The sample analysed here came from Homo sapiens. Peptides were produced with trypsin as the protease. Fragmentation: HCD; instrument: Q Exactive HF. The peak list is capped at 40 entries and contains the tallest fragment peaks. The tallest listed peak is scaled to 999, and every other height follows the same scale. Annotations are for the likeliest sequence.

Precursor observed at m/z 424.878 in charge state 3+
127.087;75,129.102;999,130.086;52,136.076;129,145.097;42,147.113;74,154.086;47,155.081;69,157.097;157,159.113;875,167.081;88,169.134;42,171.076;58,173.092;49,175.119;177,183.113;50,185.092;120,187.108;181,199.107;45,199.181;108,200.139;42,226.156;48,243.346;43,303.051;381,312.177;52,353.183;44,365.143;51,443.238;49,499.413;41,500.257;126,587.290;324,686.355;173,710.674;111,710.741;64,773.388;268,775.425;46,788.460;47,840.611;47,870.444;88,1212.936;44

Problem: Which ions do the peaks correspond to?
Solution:
175.119: y1
312.177: y2
500.257: y4
587.290: y5
686.355: y6
773.388: y7
870.444: y8
187.108: b2
159.113: a2
157.097: internal SP-CO
167.081: internal SP-H2O
185.092: internal SP

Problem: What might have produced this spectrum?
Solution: SVESPSVSSTHR
Est. probability: 99%
Close rivals: -

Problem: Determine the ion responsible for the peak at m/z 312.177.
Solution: m/z 312.177 is due to y2, that is, the last 2 residues (HR), charge 1+.

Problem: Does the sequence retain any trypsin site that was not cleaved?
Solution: None were missed.